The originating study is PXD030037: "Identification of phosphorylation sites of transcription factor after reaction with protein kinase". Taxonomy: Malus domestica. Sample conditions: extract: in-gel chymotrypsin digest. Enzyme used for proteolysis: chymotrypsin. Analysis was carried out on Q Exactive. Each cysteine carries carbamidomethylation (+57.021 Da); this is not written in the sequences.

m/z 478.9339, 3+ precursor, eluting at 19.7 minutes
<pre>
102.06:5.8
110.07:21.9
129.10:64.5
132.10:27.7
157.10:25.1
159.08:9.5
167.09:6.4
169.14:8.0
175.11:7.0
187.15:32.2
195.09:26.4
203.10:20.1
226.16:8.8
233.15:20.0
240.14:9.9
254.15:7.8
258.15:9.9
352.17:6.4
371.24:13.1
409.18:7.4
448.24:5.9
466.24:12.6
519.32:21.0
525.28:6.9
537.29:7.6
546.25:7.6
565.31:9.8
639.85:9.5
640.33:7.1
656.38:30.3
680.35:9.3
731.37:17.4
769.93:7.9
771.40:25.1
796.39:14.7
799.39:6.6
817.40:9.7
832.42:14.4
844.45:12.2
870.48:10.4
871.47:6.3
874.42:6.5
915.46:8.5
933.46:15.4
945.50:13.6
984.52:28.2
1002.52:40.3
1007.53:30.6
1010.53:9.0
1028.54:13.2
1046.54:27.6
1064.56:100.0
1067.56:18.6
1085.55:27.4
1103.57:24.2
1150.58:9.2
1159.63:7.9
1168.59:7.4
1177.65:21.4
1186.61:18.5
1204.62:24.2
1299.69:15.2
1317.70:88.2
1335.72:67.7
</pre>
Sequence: VGTIGHVDHGKTTL
Assignment confidence: confident, 99%
Molecular formula: C62H103N19O20
Calculated monoisotopic mass: 1433.7627 Da
Mass error: +12.0 ppm
Backbone bonds with an ion: 11 of 13
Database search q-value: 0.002
Cleavage: one end was not made by the enzyme
Peak annotations: {"y1+ +L": 132.10, "y2+ +T": 233.15, "y5+ +GKT": 519.32, "y6+ +H": 656.38, "y7+ +D": 771.40, "y8+ +V": 870.48, "y9+ +H": 1007.53, "y10+ +G": 1064.56, "y11+ +I": 1177.65, "y12++ +T": 639.85, "y13+ +G": 1335.72, "b2+ +VG": 157.10, "b3+ +T": 258.15, "b6+ +IGH": 565.31, "y11-H2O+": 1159.63, "y13-H2O+": 1317.70, "b3-H2O+": 240.14, "a2+": 129.10, "internal-GT": 159.08, "internal-GH-CO": 167.09, "internal-TT-CO": 175.11, "internal-GH": 195.09, "internal-TT": 203.10, "internal-HVD": 352.17, "Imm-H": 110.07}